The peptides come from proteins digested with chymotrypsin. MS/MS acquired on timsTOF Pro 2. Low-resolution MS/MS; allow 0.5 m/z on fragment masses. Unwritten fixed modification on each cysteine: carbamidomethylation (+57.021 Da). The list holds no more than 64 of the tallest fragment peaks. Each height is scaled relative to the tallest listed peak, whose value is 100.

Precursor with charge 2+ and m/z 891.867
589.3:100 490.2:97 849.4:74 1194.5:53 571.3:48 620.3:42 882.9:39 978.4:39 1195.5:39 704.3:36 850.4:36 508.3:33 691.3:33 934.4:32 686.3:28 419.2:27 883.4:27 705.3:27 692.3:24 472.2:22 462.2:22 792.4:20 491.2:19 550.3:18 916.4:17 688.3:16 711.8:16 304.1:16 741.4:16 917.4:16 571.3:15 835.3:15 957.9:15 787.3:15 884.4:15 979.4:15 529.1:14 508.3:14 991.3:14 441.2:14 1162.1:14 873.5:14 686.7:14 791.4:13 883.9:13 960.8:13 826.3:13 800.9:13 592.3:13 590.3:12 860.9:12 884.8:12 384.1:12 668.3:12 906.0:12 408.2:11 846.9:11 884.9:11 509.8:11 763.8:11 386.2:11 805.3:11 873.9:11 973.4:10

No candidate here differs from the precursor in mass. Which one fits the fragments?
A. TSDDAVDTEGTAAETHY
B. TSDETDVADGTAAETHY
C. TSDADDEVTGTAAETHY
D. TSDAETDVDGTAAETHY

The answer is A.

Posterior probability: 0.99
Assignments:
304.1 → b3
419.2 → b4
462.2 → a5
472.2 → b5-H2O
490.2 → b5
491.2 → b5 iso1
571.3 → b6-H2O
589.3 → b6
590.3 → b6 iso1
620.3 → y5
686.3 → b7-H2O
691.3 → y6
704.3 → b7
787.3 → b8-H2O
792.4 → y7
805.3 → b8
849.4 → y8
850.4 → y8 iso1
882.9 → precursor-H2O++
916.4 → b9-H2O
934.4 → b9
973.4 → b10-H2O
978.4 → y9
979.4 → y9 iso1
991.3 → b10
1194.5 → y11
1195.5 → y11 iso1